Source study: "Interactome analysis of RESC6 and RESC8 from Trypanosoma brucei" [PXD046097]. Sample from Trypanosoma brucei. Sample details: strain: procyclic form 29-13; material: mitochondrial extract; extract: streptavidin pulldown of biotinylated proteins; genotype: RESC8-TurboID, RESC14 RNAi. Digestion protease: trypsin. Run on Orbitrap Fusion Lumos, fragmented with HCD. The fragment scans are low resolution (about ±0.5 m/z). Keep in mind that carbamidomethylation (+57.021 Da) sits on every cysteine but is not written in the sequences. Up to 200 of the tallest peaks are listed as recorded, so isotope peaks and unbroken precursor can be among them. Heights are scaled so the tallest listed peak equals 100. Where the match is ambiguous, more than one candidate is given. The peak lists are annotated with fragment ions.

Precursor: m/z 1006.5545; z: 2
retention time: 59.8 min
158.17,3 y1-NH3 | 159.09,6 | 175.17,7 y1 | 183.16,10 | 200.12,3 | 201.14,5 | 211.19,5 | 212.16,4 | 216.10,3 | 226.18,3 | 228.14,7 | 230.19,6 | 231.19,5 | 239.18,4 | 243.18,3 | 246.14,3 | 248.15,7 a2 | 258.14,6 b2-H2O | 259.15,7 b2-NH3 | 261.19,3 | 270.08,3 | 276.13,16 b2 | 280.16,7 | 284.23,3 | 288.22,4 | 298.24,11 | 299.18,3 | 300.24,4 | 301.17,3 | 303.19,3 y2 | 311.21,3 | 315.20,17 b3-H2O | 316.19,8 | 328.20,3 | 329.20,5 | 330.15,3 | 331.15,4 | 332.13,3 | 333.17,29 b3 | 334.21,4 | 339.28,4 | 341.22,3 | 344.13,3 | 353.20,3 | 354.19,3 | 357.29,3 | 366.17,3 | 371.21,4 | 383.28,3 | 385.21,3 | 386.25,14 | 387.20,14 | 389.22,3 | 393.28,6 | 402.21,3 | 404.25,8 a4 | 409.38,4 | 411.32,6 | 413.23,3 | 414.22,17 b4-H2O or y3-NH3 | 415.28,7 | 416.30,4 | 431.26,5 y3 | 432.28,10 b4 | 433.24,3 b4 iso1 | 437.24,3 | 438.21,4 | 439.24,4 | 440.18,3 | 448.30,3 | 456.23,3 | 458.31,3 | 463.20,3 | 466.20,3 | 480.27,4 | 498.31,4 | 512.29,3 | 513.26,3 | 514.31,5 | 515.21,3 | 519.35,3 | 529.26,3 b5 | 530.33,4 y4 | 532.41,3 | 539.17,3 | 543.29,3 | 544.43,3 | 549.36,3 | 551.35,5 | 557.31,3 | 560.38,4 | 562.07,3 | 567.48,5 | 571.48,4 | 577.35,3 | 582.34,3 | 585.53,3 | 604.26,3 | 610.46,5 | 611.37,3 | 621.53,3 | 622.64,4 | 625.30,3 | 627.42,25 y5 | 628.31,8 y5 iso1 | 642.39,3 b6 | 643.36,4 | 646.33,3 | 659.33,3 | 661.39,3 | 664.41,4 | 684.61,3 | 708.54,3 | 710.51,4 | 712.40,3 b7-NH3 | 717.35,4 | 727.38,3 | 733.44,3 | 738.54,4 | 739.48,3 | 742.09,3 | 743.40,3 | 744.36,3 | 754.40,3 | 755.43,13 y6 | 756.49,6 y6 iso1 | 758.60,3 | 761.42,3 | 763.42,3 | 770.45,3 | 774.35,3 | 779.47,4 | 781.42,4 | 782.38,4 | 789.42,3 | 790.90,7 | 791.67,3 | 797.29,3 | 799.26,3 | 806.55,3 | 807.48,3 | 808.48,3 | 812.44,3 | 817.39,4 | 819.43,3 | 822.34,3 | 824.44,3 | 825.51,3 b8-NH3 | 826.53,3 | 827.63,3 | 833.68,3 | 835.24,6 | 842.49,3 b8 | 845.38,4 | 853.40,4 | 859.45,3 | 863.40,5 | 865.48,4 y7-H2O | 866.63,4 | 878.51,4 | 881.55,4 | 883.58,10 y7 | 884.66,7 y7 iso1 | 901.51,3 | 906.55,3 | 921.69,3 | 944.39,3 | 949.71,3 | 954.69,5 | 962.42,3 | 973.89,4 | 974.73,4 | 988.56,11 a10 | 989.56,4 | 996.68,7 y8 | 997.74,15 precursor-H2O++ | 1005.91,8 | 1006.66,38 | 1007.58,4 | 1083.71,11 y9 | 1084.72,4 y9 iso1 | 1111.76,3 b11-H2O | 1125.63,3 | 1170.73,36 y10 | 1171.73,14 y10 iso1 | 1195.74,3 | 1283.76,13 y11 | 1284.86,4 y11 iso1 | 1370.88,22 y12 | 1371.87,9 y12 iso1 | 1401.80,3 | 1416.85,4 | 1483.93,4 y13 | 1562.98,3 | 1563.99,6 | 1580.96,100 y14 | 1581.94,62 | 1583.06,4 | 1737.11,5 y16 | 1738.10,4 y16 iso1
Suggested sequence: QFGVPLSISSLQQPVQQR (almost certain, 99%)
Modifications: none; Molecular formula: C89H146N26O27; Monoisotopic mass: 2011.0851 Da; Bond coverage: 16 of 17; From protein: Cilia- and flagella-associated protein 61 N-terminal domain-containing protein (Tb07.27M11.570, Q57WR9); Location: 762-779; Protein's organism: Trypanosoma brucei; Order not fixed by the main ion series: Q1-F2